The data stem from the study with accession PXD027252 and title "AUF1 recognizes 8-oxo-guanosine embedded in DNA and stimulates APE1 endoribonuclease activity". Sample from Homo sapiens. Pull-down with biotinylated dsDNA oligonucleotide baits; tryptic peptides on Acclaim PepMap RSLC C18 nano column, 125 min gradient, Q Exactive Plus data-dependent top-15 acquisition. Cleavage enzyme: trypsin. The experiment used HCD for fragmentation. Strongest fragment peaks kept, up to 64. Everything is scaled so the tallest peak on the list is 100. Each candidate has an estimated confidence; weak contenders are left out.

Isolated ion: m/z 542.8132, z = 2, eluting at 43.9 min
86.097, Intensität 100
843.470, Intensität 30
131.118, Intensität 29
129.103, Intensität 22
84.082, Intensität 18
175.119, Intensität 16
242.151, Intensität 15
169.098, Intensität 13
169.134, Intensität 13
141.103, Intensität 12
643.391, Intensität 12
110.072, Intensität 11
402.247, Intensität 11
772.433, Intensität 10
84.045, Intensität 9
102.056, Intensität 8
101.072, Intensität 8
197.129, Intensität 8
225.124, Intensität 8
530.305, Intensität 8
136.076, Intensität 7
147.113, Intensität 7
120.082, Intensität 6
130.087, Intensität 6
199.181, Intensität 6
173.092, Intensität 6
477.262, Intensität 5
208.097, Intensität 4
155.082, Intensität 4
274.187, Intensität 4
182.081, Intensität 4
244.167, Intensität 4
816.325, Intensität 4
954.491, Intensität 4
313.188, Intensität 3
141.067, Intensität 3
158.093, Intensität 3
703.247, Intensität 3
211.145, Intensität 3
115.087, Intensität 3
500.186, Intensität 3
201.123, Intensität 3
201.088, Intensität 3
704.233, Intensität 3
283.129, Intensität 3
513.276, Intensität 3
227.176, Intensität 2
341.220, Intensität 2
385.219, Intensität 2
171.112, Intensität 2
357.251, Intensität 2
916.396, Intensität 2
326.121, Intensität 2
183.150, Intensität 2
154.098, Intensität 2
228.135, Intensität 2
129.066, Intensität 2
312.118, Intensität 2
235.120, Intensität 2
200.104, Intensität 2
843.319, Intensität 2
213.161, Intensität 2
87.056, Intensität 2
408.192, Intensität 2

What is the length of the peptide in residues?
10 residues in total.

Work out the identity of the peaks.
- 86.097: imm L/I
- 843.470: y8
- 175.119: y1
- 242.151: b2
- 643.391: y6
- 402.247: y4
- 772.433: y7
- 84.045: imm E-H2O
- 102.056: imm E
- 101.072: imm Q
- 225.124: b2-NH3
- 530.305: y5
- 173.092: internal-AE-CO
- 477.262: y9-H2O^2
- 274.187: y2
- 313.188: b3
- 158.093: y1-NH3
- 201.088: internal-AE
- 513.276: y5-NH3
- 385.219: y4-NH3
- 171.112: internal-AV
- 228.135: internal-GAV
- 129.066: internal-GA
- 200.104: internal-QA

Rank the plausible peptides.
LQAELQGAVR
Confidence in the match: 0.99

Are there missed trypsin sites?
No.

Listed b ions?
b2 and b3.